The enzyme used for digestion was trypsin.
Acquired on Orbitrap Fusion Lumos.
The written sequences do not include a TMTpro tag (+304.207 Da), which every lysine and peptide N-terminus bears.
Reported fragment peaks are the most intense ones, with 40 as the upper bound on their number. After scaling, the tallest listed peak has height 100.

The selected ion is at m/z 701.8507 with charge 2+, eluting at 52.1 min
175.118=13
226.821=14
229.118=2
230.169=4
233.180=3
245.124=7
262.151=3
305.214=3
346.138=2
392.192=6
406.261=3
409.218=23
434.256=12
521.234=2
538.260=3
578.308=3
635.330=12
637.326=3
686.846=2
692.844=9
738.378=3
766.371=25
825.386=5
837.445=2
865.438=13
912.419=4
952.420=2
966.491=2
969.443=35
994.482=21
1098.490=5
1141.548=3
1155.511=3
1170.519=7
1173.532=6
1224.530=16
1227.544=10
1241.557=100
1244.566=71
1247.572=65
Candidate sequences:
1) EGSGMVEFSR [near certain, 99%]
Chemical formula: C53[13C]7H96N14[15N]2O20S
Explained intensity: 41%
Backbone bonds with an ion: 9 of 9
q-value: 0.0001
Precursor neutral mass: 1401.687 Da
Residues the ladder does not order: none
Explained peaks: y1 at 175.118, y2-17 at 245.124, y2 at 262.151, intact tag at 305.214, y3-17 at 392.192, a1 at 406.261, y3 at 409.218, b1 at 434.256, y4-17 at 521.234, y4 at 538.260, b3 at 578.308, b4 at 635.330, y5 at 637.326, parent-18^2+ at 692.844, a5 at 738.378, b5 at 766.371, y7 at 825.386, a6 at 837.445, b6 at 865.438, y8 at 912.419, y9-17 at 952.420, a7 at 966.491, y9 at 969.443, b7 at 994.482, b8 at 1141.548